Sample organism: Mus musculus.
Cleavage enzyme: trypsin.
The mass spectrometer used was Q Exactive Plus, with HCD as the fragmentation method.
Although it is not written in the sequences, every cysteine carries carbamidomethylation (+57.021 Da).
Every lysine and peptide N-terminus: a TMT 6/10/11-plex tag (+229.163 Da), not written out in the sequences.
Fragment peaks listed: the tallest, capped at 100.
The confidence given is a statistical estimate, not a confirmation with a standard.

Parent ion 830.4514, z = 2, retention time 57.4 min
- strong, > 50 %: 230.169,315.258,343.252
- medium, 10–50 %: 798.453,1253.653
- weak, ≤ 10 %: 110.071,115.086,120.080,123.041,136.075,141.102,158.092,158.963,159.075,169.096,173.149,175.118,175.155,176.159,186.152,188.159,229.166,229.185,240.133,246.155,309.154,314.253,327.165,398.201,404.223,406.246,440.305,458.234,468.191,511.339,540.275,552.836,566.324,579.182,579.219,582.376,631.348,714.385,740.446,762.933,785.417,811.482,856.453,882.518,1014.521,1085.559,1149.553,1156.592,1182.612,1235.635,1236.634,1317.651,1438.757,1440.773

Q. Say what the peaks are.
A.
- 175.12: y1
- 246.16: y2
- 404.22: y4
- 631.35: y6
- 1149.55: y12
- 1317.65: y14
- 343.25: b1
- 440.31: b2
- 511.34: b3
- 582.38: b4
- 740.45: b6
- 811.48: b7
- 882.52: b8
- 158.09: y1-NH3
- 714.39: y7-CH4SO
- 785.42: y8-CH4SO
- 856.45: y9-CH4SO
- 1014.52: y11-CH4SO
- 1085.56: y12-CH4SO
- 1253.65: y14-CH4SO
- 315.26: a1
- 798.45: precursor-CH4SO²⁺
- 240.13: internal-PAA
- 327.17: internal-PAAS
- 398.20: internal-PAASA
- 230.17: intact tag

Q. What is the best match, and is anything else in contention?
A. IPAASAAAM[Oxidation]NLASAR (99%)

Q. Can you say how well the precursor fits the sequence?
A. The error is -5.7 ppm relative to the theoretical m/z of 830.4561.

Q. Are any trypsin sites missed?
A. Zero missed sites.

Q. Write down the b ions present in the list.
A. b1, b2, b3, b4, b6, b7 and b8.